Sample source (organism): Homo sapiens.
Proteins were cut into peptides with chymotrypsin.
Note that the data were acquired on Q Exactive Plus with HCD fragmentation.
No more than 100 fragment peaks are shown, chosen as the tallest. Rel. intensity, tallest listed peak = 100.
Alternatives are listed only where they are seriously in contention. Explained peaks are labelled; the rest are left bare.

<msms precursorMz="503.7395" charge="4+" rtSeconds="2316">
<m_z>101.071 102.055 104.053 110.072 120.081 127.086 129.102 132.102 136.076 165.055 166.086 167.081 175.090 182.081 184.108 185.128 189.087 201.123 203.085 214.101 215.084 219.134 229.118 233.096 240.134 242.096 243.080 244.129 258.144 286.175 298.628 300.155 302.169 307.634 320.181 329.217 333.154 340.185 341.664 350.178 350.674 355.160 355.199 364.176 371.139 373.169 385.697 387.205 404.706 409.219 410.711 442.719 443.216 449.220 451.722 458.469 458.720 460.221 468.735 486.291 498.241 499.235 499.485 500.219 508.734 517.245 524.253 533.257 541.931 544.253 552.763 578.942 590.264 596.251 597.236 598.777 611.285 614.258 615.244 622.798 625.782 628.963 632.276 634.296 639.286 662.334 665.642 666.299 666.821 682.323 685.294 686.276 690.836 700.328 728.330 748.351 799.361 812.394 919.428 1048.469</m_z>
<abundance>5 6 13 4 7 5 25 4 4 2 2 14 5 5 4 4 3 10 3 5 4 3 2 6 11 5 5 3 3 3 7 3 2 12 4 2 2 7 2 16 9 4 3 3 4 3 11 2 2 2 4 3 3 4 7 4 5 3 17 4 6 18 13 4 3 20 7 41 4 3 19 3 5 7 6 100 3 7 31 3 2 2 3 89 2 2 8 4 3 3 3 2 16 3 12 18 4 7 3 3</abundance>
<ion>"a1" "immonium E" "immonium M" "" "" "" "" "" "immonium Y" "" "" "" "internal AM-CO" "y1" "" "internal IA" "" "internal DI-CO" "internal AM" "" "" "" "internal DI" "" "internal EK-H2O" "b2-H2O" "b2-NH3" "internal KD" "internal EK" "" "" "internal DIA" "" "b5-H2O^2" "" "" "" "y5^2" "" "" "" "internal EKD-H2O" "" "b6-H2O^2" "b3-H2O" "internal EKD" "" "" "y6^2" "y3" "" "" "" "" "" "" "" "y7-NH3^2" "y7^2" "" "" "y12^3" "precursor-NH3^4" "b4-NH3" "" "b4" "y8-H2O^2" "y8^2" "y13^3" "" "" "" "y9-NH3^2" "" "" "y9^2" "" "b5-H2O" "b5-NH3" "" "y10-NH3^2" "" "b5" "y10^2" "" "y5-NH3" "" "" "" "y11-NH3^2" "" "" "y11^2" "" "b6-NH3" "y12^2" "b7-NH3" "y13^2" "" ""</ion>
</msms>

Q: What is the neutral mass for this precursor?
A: Evaluating 4 × (m/z − 1.00728) gives 2010.929 Da.

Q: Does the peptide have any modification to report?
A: No.

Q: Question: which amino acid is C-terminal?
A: It is tyrosine (Y).

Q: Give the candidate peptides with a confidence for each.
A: QMEKDIAMEQERNARY
Confidence: 99%

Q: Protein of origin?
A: Protein-tyrosine kinase 2-beta (PTK2B, Q14289), residues 684 to 699.

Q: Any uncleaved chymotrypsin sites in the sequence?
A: The peptide contains none.